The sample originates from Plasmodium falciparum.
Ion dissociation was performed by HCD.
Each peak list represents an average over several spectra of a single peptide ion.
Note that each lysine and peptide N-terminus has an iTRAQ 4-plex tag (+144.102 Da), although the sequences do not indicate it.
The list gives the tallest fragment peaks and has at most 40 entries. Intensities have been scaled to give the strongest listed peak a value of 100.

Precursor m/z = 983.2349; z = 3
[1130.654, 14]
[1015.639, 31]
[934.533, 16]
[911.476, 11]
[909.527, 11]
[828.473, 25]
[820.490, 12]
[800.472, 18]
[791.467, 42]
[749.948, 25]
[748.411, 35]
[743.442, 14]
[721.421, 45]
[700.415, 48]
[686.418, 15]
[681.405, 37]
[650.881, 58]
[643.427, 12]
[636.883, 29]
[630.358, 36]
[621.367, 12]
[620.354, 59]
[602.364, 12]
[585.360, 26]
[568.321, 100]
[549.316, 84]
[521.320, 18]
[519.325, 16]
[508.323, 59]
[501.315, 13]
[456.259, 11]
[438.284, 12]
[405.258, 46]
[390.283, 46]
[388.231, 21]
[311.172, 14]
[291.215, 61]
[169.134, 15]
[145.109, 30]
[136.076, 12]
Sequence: VETGVLKPGMVVTFAPVNVTTEVK (0.99)
Modified residues: only the fixed ones
Molecular formula: C126[13C]9H227N30[15N]3O37S
Calculated mass: 2946.6829 Da
Peak assignments: intact tag 145.109, y1 291.215, internal PVN 311.172, y2 390.283, b3-H2O 456.259, y3-H2O 501.315, b7++ 508.323, y3 519.325, b9++ 585.360, y4-H2O 602.364, b5 630.358, b10++ 650.881, b11++ 700.415, y5 721.421, b6 743.442, b12++ 749.948, b13-H2O++ 791.467, b13++ 800.472, y6 820.490, b15++ 909.527, y7 934.533, b7 1015.639, y9 1130.654